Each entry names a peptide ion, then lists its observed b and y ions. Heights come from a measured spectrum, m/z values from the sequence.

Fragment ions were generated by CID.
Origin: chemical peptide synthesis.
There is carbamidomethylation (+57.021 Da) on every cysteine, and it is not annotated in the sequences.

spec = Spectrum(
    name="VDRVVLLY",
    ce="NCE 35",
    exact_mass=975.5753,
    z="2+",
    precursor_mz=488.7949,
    mz=[182.08,215.10,295.17,341.72,371.20,398.26,408.25,470.27,507.32,569.34,606.39,682.42,762.49,795.51],
    RelativeIntensity=[46,1,37,4,2,36,15,6,2,28,1,57,2,100],
    label=["y1","b2","y2","b6 2+","b3","b7 2+","y3","b4","y4","b5","y5","b6","y6","b7"]
)

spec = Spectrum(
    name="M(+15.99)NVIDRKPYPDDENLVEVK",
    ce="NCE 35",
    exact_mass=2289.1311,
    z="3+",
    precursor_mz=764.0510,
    mz=[246.18,262.09,361.15,375.22,473.25,474.24,485.76,567.29,579.29,587.38,589.27,615.82,660.82,673.33,701.42,709.35,730.85,745.37,773.39,795.37,830.46,851.44,852.39,873.46,908.96,945.49,958.46,965.50,970.51,1015.03,1022.99,1060.52,1072.06,1072.52,1133.58,1157.57,1320.63,1417.68],
    RelativeIntensity=[15,12,29,6,2,10,2,12,17,4,15,8,15,15,8,15,27,6,19,4,19,83,38,23,52,21,19,83,2,27,100,8,4,27,15,52,6,6],
    label=["y2","b2","b3","y3","y8 2+","b4","b8 2+","b9 2+","y10 2+","y5","b5","b10 2+","y11 2+","b11 2+","y6","y12 2+","b12 2+","b6","y13 2+","b13 2+","y7","y14 2+","b14 2+","b7","y15 2+","y8","b16 2+","y16 2+","b8","y17 2+","b17 2+","y9","y18 2+","b18 2+","b9","y10","y11","y12"]
)

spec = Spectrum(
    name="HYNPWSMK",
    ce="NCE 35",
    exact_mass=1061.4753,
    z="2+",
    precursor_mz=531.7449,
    mz=[256.62,278.15,301.13,349.66,365.19,381.68,393.17,415.17,458.69,512.23,551.26,648.32,698.30,762.36,785.34,916.38,925.42],
    RelativeIntensity=[3,8,59,2,15,1,1,12,2,2,4,43,9,100,11,15,74],
    label=["b4 2+","y2","b2","b5 2+","y3","y6 2+","b6 2+","b3","b7 2+","b4","y4","y5","b5","y6","b6","b7","y7"]
)

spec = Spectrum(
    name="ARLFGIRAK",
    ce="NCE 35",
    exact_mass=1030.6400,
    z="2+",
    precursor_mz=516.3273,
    mz=[228.15,329.71,407.76,443.27,487.34,488.30,544.36,658.40,691.42,804.51],
    RelativeIntensity=[12,6,47,18,29,100,6,6,12,24],
    label=["b2","b6 2+","b7 2+","b8 2+","y4","b4","y5","b6","y6","y7"]
)

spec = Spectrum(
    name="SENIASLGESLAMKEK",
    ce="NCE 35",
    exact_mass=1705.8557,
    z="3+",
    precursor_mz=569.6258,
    mz=[217.08,331.12,444.21,496.76,515.25,553.30,596.82,632.33,688.88,719.41,745.90,810.42],
    RelativeIntensity=[6,3,4,2,1,2,5,47,14,1,100,2],
    label=["b2","b3","b4","y9 2+","b5","y10 2+","y11 2+","y12 2+","y13 2+","y6","y14 2+","y15 2+"]
)

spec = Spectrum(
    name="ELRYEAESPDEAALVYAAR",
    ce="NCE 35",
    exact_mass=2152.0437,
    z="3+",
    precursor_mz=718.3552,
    mz=[246.16,290.17,317.19,346.71,382.23,399.24,417.75,446.21,480.26,482.27,489.73,538.26,539.78,562.30,579.32,588.31,595.77,631.82,660.29,691.34,692.41,696.34,731.86,762.38,763.45,787.87,834.48,837.40,877.92,891.42,918.94,954.45,955.97,963.53,978.45,989.97,1012.51,1078.55,1175.61,1190.53,1262.64,1461.65,1462.72],
    RelativeIntensity=[7,1,16,2,3,3,3,4,81,3,7,13,3,10,71,24,4,45,19,21,34,42,35,12,32,94,16,100,5,14,27,23,7,19,22,25,3,2,4,2,2,2,1],
    label=["y2","y5 2+","y3","y6 2+","y7 2+","b3","y8 2+","b7 2+","y4","y9 2+","b8 2+","b9 2+","y10 2+","b4","y5","y11 2+","b10 2+","y12 2+","b11 2+","b5","y6","y13 2+","y14 2+","b6","y7","b14 2+","y8","b15 2+","y16 2+","b7","b16 2+","b17 2+","y17 2+","y9","b8","b18 2+","y18 2+","y10","y11","b10","y12","b13","y14"]
)

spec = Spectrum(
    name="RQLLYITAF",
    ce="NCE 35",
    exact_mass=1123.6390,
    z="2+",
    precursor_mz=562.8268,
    mz=[166.09,237.12,338.17,398.25,444.77,451.26,480.29,511.34,614.32,674.40,787.48,888.53,959.57],
    RelativeIntensity=[9,18,21,6,18,18,100,18,12,26,50,29,41],
    label=["y1","y2","y3","b3","b7 2+","y4","b8 2+","b4","y5","b5","b6","b7","b8"]
)

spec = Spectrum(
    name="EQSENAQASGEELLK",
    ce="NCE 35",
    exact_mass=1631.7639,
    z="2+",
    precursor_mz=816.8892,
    mz=[258.11,260.20,373.28,474.18,502.32,588.23,631.37,644.82,659.26,688.39,752.37,775.42,787.32,846.46,858.36,945.39,974.52,1045.55,1131.45,1159.60,1260.50,1288.64,1373.58,1375.67,1486.67],
    RelativeIntensity=[2,3,8,2,14,2,5,3,6,65,10,95,8,100,7,4,56,35,4,35,3,7,4,24,11],
    label=["b2","y2","y3","b4","y4","b5","y5","y12 2+","b6","y6","y14 2+","y7","b7","y8","b8","b9","y9","y10","b11","y11","b12","y12","b13","y13","b14"]
)

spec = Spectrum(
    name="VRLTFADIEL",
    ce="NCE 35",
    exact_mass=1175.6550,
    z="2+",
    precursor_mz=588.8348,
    mz=[256.18,261.14,369.26,374.23,402.22,458.77,470.31,489.26,523.29,539.30,560.29,617.38,688.41,707.36,803.44,808.41,916.53,921.49,1045.57],
    RelativeIntensity=[2,11,2,4,4,30,6,6,100,7,5,7,14,3,26,2,77,3,27],
    label=["b2","y2","b3","y3","b7 2+","b8 2+","b4","y4","b9 2+","y9 2+","y5","b5","b6","y6","b7","y7","b8","y8","b9"]
)

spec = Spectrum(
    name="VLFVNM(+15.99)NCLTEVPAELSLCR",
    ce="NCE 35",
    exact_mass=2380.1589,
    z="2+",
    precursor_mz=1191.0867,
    mz=[535.27,648.35,777.39,848.43,945.48,961.94,994.45,1011.48,1044.55,1085.01,1107.53,1173.59,1208.58,1274.64,1337.62,1387.72,1436.69,1547.76,1604.78,1661.80,1733.82,1808.83,1846.91,1922.88],
    RelativeIntensity=[5,5,3,2,100,3,1,2,18,3,3,13,1,8,9,3,33,3,1,3,2,1,2,2],
    label=["y4","y5","y6","y7","y8","y16 2+","b8","y17 2+","y9","y18 2+","b9","y10","b10","y11","b11","y12","b12","y13","b14","y14","b15","y15","b16","y16"]
)

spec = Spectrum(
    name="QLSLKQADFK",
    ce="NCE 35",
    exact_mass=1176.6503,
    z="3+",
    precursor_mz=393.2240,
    mz=[294.18,304.66,368.70,409.21,425.25,442.75,468.76,480.25,516.28,525.30,570.36,608.30],
    RelativeIntensity=[100,7,14,7,14,38,36,12,2,5,5,5],
    label=["y2","y5 2+","y6 2+","y3","y7 2+","b8 2+","y8 2+","y4","b9 2+","y9 2+","b5","y5"]
)